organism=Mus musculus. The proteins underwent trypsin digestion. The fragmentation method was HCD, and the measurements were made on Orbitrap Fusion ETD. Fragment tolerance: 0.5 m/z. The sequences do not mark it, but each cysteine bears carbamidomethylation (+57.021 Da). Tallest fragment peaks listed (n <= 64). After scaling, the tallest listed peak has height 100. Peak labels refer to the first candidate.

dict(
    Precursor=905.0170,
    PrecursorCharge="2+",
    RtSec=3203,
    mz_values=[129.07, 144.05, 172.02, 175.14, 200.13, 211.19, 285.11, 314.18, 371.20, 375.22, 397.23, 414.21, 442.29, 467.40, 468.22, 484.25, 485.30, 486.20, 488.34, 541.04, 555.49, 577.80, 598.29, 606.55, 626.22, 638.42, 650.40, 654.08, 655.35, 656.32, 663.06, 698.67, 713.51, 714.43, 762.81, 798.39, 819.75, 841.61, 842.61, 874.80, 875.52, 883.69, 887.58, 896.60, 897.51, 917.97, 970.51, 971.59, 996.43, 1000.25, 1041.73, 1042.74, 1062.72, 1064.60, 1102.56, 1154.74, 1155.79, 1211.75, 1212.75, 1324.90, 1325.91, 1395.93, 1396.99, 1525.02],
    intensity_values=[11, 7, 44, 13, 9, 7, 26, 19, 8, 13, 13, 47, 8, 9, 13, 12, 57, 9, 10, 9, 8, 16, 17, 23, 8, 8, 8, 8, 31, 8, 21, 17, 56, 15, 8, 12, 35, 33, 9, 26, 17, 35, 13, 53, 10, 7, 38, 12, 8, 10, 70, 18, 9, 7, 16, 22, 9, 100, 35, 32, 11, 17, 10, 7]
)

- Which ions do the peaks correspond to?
  144.05 a1+, 172.02 b1+, 175.14 y1+, 285.11 b2+, 375.22 y3+, 397.23 b3-NH3+, 414.21 b3+, 467.40 b4-H2O+, 468.22 b4-NH3+, 485.30 b4+, 486.20 b4+ 13C, 488.34 y4+, 577.80 y10++, 598.29 b5+, 606.55 y11++, 638.42 b6-NH3+, 654.08 y12-H2O++, 655.35 b6+, 656.32 b6+ 13C, 663.06 y12++, 698.67 y13++, 713.51 y6+, 714.43 y6+ 13C, 819.75 y15++, 841.61 y7+, 842.61 y7+ 13C, 970.51 y8+, 971.59 y8+ 13C, 1041.73 y9+, 1042.74 y9+ 13C, 1154.74 y10+, 1155.79 y10+ 13C, 1211.75 y11+, 1212.75 y11+ 13C, 1324.90 y12+, 1325.91 y12+ 13C, 1395.93 y13+, 1396.99 y13+ 13C, 1525.02 y14+

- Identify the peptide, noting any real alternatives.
    [+43.0058]-QLEALGLAEKPQLVTR (0.90)

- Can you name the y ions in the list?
  y1, y3, y4, y6, y7, y8, y9, y10, y11, y12, y13, y14 and y15.

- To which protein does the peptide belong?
  Synaptojanin-1 (Synj1, Q8CHC4), residues 405 to 420.

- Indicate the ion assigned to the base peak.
  m/z 1211.75 is labelled y11+, which refers to the last 11 residues (GLAEKPQLVTR), charge 1+.

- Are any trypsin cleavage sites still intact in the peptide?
  None present.